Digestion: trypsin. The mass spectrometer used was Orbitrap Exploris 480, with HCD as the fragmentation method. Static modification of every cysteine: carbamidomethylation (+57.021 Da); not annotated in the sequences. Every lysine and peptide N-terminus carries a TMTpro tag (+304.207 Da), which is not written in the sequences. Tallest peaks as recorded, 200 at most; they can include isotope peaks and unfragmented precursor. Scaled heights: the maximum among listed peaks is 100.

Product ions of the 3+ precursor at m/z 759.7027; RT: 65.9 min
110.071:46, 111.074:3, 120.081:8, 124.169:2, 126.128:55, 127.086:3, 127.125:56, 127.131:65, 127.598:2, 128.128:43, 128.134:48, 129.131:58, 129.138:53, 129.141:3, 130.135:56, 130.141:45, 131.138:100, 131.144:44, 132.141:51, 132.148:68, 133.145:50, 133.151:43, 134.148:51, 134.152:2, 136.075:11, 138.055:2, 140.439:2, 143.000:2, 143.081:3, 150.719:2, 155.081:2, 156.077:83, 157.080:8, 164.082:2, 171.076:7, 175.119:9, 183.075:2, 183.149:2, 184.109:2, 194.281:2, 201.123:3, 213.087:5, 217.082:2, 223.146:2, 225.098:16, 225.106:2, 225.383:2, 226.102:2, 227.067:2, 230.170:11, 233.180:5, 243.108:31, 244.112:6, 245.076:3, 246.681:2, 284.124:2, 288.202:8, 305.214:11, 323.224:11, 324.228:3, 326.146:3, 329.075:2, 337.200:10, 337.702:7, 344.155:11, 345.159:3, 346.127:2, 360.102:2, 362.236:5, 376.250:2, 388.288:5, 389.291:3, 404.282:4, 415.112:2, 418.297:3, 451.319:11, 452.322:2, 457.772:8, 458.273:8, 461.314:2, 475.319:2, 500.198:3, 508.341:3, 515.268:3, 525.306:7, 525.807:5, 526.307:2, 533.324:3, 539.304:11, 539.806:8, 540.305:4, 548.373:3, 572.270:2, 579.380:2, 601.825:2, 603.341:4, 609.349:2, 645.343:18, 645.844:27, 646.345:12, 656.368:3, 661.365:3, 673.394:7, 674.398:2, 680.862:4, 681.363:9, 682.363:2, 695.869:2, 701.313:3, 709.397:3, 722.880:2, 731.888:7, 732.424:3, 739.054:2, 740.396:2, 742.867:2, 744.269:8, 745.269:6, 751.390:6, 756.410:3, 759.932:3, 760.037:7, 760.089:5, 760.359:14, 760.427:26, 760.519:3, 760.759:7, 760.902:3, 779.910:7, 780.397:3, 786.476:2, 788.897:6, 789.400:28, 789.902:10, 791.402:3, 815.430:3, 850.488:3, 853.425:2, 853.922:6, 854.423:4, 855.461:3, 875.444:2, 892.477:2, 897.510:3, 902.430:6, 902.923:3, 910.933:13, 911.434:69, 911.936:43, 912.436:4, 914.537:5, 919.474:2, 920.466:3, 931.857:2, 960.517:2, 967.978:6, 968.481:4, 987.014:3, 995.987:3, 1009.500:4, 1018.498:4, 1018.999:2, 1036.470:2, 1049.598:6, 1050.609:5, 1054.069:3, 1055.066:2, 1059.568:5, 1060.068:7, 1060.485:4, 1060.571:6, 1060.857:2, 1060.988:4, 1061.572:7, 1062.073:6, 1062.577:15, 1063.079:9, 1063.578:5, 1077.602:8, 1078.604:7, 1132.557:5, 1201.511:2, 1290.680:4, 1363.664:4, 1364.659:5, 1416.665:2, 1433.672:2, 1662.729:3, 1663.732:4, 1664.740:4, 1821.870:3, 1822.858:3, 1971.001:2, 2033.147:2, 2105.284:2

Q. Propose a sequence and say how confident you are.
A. {"RPDIQYPDATDEDITSH": "99%"}

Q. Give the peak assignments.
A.
* 131.138 = tag reporter
* 156.077 = y1+
* 132.148 = tag reporter
* 127.131 = tag reporter
* 129.131 = tag reporter
* 127.125 = tag reporter
* 130.135 = tag reporter
* 126.128 = tag reporter
* 129.138 = tag reporter
* 134.148 = tag reporter
* 132.141 = tag reporter
* 133.145 = tag reporter
* 128.134 = tag reporter
* 110.071 = immonium H
* 130.141 = tag reporter
* 131.144 = tag reporter
* 133.151 = tag reporter
* 128.128 = tag reporter
* 243.108 = y2+
* 645.844 = b8++ iso1
* 645.343 = b8++
* 225.098 = y2-H2O+
* 910.933 = b13++
* 646.345 = b8++ iso2
* 539.304 = b6++
* 344.155 = y3+
* 305.214 = intact tag
* 136.075 = immonium Y
* 337.200 = b3++
* 1077.602 = b6+
* 539.806 = b6++ iso1
* 157.080 = y1+ iso1
* 458.273 = b5++ iso1
* 457.772 = b5++
* 673.394 = b3+
* 337.702 = b3++ iso1
* 1078.604 = b6+ iso1
* 244.112 = y2+ iso1
* 788.897 = b11++
* 1049.598 = a6+
* 1050.609 = a6+ iso1
* 914.537 = b5+
* 213.087 = int PD
* 540.305 = b6++ iso2
* 680.862 = b9++
* 656.368 = b3-NH3+
* 326.146 = y3-H2O+
* 129.141 = tag reporter
* 897.510 = b5-NH3+
* 345.159 = y3+ iso1
* 701.313 = y6+
* 500.198 = int PDATD
* 245.076 = int DE
* 111.074 = immonium H iso1
* 284.124 = int PDA
* 217.082 = int TD
* 674.398 = b3+ iso1
* 360.102 = int DED
* 134.152 = tag reporter
* 853.425 = b12++
* 786.476 = b4+
* 461.314 = b1+
* 226.102 = y2-H2O+ iso1
* 572.270 = y5+
* 227.067 = int DE-H2O

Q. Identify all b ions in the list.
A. b1, b3, b4, b5, b6, b8, b9, b11, b12 and b13.